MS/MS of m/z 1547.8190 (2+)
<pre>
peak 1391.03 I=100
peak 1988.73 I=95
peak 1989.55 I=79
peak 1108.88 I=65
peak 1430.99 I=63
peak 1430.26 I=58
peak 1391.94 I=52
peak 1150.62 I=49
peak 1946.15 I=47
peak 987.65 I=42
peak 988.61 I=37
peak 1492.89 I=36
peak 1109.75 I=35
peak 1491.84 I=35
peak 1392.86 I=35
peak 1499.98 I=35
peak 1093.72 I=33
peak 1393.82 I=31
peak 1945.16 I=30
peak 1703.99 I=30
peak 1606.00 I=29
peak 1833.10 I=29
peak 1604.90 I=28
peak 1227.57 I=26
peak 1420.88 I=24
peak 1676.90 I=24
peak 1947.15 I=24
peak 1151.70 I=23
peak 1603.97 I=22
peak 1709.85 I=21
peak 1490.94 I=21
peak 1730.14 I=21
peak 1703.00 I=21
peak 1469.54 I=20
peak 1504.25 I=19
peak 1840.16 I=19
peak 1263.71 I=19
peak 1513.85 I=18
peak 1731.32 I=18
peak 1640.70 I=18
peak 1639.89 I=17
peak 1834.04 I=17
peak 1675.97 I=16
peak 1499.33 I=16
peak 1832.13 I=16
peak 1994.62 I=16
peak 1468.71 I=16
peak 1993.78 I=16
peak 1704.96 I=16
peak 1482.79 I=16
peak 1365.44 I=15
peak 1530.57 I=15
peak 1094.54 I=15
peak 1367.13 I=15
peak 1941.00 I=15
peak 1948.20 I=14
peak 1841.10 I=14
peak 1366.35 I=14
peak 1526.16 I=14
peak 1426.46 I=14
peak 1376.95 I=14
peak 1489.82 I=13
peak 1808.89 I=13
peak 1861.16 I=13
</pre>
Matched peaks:
987.65,b10
1093.72,y10
1094.54,y10 isotope
1150.62,y11
1151.70,y11 isotope
1263.71,y12
1490.94,b15
1491.84,y14
1492.89,y14 isotope
1603.97,b16
1604.90,y15
1606.00,y15 isotope
1675.97,y16
1703.00,b17
1832.13,b18
1945.16,b19
Leading candidate: VHPSPLTIAAPATYAIVEIGGTQMFVEPGK, good, 90%
Molecular formula: C142H224N34O41S; Theoretical neutral mass: 3093.6209 Da; Share of listed intensity explained: 24%; Bond coverage: 8 of 29; Protein match: Uncharacterized protein (CHLRE_06g299000v5, A8IP00); Measured neutral mass: 3093.623 Da

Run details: Sample source (organism): Chlamydomonas reinhardtii. Conditions of this sample: run type: fraction series; material: whole cells; fraction: 50. The protease used was trypsin. Fragmentation method: CID. Fragment tolerance: 0.5 m/z.